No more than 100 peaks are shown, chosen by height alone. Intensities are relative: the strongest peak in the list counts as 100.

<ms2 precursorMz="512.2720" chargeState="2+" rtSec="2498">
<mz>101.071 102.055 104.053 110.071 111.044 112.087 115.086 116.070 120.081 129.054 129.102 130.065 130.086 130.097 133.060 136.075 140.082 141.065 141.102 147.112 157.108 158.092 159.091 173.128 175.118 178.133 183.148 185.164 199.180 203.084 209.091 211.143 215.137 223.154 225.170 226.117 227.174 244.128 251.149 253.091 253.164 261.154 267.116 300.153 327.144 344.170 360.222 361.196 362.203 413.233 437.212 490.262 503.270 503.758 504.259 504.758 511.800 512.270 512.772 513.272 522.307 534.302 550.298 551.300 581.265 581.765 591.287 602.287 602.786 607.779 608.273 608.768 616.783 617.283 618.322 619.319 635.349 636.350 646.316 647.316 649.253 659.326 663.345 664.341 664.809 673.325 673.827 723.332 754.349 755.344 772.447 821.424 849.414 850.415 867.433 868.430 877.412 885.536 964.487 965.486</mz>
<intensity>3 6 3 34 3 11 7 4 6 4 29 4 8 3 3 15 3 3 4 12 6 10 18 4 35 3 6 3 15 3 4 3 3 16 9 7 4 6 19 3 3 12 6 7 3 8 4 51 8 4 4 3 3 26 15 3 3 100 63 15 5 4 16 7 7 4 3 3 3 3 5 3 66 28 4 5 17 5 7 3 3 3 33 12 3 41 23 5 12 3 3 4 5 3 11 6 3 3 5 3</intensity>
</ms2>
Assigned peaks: 175.118 y1 +R; 361.196 y2 +W; 591.287 y4 +TE; 754.349 y5 +Y; 867.433 y6 +L; 534.302 b4; 663.345 b5 +E; 157.108 y1-H2O; 158.092 y1-NH3; 344.170 y2-NH3; 253.164 b2-NH3; 646.316 b5-NH3; 635.349 a5; 503.270 parent-H2O²⁺; 503.758 parent-NH3²⁺; 512.270 parent²⁺; 102.055 imm E; 112.087 imm R-NH3; 136.075 imm Y; 159.091 imm W; 362.203 y2 M+1; 504.259 parent-NH3²⁺ M+1; 504.758 parent-NH3²⁺ M+2; 512.772 parent²⁺ M+1; 513.272 parent²⁺ M+2; 636.350 a5 M+1; 647.316 b5-NH3 M+1; 868.430 y6 M+1
Possible peptides:
#1 RLYTEWR [high]
Chemical formula: C47H70N14O12 | Explained intensity: 47% | Order not shown by the fragments: none

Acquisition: The sample under study is from Drosophila melanogaster. Protease: trypsin. The measurements used Q Exactive as the mass spectrometer and HCD for fragmentation.